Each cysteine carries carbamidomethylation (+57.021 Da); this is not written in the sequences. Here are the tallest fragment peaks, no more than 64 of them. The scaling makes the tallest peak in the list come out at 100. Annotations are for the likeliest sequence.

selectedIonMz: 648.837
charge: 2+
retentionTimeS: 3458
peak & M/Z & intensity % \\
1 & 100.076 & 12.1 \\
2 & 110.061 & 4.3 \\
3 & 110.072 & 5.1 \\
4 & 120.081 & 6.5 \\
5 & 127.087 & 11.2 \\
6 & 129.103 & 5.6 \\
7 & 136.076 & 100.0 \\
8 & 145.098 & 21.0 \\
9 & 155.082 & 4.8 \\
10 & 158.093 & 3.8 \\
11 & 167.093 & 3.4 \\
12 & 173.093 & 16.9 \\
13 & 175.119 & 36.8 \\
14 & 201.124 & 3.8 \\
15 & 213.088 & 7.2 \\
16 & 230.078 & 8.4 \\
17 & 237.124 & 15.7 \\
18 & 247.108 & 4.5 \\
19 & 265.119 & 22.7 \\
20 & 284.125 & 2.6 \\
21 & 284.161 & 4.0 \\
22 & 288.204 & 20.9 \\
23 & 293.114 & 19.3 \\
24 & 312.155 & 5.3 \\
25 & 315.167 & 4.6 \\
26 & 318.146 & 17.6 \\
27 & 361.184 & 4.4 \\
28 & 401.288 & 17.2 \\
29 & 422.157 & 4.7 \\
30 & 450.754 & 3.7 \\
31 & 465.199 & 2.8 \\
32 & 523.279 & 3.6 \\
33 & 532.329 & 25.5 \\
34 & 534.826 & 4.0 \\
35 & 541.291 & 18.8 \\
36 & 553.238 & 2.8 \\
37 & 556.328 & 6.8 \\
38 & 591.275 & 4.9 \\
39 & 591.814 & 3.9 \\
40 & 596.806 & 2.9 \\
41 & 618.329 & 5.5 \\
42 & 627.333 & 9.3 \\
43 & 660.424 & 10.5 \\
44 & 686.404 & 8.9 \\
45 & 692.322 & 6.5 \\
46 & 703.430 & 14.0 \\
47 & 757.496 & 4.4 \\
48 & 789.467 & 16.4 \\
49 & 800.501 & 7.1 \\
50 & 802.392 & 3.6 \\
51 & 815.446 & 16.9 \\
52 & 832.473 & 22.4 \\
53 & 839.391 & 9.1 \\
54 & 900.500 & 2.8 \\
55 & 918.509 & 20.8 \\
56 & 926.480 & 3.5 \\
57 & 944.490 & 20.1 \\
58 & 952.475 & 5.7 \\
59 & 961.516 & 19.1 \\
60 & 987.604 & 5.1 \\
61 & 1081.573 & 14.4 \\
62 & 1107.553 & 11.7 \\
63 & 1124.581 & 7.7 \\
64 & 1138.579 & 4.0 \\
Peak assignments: 175.119: y1, 288.204: y2, 401.288: y3, 532.329: y4, 703.430: y5, 832.473: y6, 961.516: y7, 1124.581: y8, 173.093: b2, 465.199: b4, 158.093: y1-NH3, 686.404: y5-NH3, 815.446: y6-NH3, 944.490: y7-NH3, 1107.553: y8-NH3, 155.082: b2-H2O, 318.146: b3-H2O, 145.098: a2, 237.124: TY-CO internal, 247.108: TY-H2O internal, 265.119: TY internal, 293.114: YE internal, 422.157: YEE internal, 136.076: imm Y
Best match: ATYEEK(+43.01)MLIR
Conf.: 90%
Mods: carbamylation on K6 | Formula: C56H93N15O18S | Intensity explained: 63% | Residues the ladder does not order: A1-T2

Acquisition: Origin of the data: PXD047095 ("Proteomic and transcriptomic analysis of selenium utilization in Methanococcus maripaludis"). This one is from Methanococcus maripaludis. Conditions of this sample: strain: JJ (DSM 2067); genome: CP026606; material: cells; medium: McSe medium. Proteins were proteolysed with trypsin. Data were collected with HCD fragmentation on Q Exactive.